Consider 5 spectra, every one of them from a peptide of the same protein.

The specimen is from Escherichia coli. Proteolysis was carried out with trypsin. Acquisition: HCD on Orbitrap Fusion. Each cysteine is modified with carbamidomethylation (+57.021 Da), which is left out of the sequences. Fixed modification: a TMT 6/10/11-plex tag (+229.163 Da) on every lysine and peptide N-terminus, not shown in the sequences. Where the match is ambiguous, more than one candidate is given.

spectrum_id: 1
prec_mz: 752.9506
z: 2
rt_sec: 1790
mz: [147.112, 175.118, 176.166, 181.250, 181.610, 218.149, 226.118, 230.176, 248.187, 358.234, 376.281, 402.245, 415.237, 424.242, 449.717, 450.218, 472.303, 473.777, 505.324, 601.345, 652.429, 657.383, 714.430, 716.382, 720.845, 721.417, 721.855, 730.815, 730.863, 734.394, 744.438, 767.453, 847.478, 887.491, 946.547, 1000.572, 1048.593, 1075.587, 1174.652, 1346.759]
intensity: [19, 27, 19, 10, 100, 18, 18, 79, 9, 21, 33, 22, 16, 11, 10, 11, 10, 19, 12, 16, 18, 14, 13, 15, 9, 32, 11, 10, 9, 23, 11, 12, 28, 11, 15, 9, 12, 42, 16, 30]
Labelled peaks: 376.28 y1; 358.23 b1; 657.38 b4; 505.32 y2; 1048.59 y7; 887.49 b6; 744.44 precursor-NH3 2+; 1000.57 b7
ID: QVAEMVIEK
Match confidence: 0.99

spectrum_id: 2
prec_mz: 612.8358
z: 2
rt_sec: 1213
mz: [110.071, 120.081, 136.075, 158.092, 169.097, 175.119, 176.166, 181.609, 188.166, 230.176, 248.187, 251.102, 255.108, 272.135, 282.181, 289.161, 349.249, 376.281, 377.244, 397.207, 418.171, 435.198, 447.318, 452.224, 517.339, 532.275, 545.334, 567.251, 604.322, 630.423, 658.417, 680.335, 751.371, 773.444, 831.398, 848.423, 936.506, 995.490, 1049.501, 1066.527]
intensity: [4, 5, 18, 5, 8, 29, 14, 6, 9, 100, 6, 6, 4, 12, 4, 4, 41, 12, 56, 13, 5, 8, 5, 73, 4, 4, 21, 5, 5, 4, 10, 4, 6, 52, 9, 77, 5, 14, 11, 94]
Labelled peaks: 848.42 y7; 452.22 y3; 773.44 b5; 175.12 y1; 136.08 imm(Y); 397.21 int PAID; 272.14 y2-NH3; 658.42 b4; 831.40 y7-NH3; 169.10 int PA; 435.20 y3-NH3; 751.37 y6; 120.08 imm(F); 604.32 precursor-NH3 2+; 936.51 b6; 158.09 y1-NH3; 567.25 y4; 680.34 y5; 282.18 int PAI; 289.16 y2
ID: FPAIDYNR
Match confidence: 0.99

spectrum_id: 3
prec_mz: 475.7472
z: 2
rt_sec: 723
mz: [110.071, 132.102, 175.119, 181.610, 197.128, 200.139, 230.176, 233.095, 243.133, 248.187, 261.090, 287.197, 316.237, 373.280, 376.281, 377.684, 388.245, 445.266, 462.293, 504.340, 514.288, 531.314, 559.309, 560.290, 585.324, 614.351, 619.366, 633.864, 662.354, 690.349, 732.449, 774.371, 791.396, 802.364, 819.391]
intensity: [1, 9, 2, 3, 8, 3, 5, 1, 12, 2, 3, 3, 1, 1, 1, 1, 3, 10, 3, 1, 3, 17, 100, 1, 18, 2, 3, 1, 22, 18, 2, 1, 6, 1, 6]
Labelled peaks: 559.31 b4; 662.35 a5; 690.35 b5; 531.31 a4; 243.13 y2-H2O; 445.27 b3; 132.10 y1; 791.40 a6; 819.39 b6; 388.25 b2; 287.20 b1; 802.36 b6-NH3
ID: GTGNMEL
Match confidence: 0.98

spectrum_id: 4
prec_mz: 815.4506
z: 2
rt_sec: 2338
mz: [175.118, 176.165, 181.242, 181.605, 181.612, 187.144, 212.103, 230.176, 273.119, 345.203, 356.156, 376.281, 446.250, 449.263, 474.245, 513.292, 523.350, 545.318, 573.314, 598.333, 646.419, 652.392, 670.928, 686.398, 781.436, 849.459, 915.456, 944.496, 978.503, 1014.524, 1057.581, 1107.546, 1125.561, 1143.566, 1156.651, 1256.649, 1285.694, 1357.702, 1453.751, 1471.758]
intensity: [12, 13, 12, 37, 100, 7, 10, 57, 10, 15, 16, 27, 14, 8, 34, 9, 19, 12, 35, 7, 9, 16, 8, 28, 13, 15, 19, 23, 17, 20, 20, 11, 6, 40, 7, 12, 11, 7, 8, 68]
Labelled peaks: 573.31 b3; 474.25 b2; 686.40 b4; 376.28 y1; 944.50 y5; 1057.58 y6; 523.35 y2; 978.50 b6; 652.39 y3; 849.46 b5; 345.20 b1; 446.25 a2; 781.44 y4; 545.32 a3; 1107.55 b7; 1285.69 y8; 1156.65 y7
ID: DEVIYEEFK
Match confidence: 0.99

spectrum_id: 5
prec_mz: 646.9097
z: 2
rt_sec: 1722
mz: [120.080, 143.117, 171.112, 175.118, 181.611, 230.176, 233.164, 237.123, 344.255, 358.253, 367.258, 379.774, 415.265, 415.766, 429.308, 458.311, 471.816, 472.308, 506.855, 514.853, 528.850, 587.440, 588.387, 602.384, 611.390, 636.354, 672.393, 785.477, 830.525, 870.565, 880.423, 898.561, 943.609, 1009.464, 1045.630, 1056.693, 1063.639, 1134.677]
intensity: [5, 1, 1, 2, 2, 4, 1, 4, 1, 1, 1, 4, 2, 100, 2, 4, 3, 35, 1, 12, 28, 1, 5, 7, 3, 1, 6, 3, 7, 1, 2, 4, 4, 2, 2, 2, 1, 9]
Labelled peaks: 472.31 b4 2+; 528.85 b5 2+; 602.38 b6 2+; 830.53 b3; 120.08 imm(F); 943.61 b4; 237.12 y2; 1056.69 b5; 587.44 b1
ID: KQDIIFA
Match confidence: 0.95

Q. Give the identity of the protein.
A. Transcription termination factor Rho (rho, P0AG32).

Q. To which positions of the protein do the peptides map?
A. KQDIIFA (31-37), QVAEMVIEK (241-249), DEVIYEEFK (328-336), GTGNMEL (337-343), FPAIDYNR (355-362).

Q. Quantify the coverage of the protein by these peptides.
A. Coverage: 40 of 419 residues, 10%.